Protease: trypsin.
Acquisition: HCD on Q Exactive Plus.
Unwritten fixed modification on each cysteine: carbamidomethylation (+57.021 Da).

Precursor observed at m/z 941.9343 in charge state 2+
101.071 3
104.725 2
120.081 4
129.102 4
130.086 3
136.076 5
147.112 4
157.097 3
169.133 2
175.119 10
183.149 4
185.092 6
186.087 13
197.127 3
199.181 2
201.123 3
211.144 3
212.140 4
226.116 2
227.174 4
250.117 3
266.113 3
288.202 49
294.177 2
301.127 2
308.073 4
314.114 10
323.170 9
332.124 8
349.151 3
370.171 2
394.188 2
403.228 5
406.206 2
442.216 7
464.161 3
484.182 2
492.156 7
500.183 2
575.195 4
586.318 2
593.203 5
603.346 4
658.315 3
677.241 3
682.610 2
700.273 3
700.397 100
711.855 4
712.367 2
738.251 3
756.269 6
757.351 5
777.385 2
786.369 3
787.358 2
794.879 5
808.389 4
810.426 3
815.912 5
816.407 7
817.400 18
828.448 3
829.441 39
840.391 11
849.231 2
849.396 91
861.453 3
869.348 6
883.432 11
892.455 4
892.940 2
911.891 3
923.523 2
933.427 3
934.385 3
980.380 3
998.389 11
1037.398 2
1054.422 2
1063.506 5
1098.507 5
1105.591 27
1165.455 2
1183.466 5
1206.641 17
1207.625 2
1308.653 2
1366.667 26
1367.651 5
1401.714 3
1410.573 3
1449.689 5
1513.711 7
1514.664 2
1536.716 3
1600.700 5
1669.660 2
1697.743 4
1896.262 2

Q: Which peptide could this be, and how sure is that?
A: ANPSM(ox)CTYLEPSLDIR
Reliability: very high

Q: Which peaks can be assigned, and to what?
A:
| m/z | ion |
|---|---|
| 136.076 | imm(Y) |
| 157.097 | int(PS-28) |
| 175.119 | y1 |
| 185.092 | int(PS) |
| 186.087 | b2 |
| 201.123 | int(SL) |
| 266.113 | b3-17 |
| 288.202 | y2 |
| 308.073 | int(M(ox)C) |
| 314.114 | int(PSM(ox)-18) |
| 332.124 | int(PSM(ox)) |
| 370.171 | b4 |
| 403.228 | y3 |
| 492.156 | int(PSM(ox)C) |
| 500.183 | b5-17 |
| 586.318 | y5-17 |
| 593.203 | int(PSM(ox)CT) |
| 603.346 | y5 |
| 677.241 | b6 |
| 700.397 | y6 |
| 756.269 | int(PSM(ox)CTY) |
| 757.351 | y12(2+) |
| 817.400 | y14-64(2+) |
| 829.441 | y7 |
| 840.391 | y14-18(2+) |
| 849.396 | y14(2+) |
| 933.427 | p-17(2+) |
| 1037.398 | b9-17 |
| 1054.422 | b9 |
| 1105.591 | y9 |
| 1165.455 | b10-18 |
| 1183.466 | b10 |
| 1206.641 | y10 |
| 1366.667 | y11 |
| 1513.711 | y12 |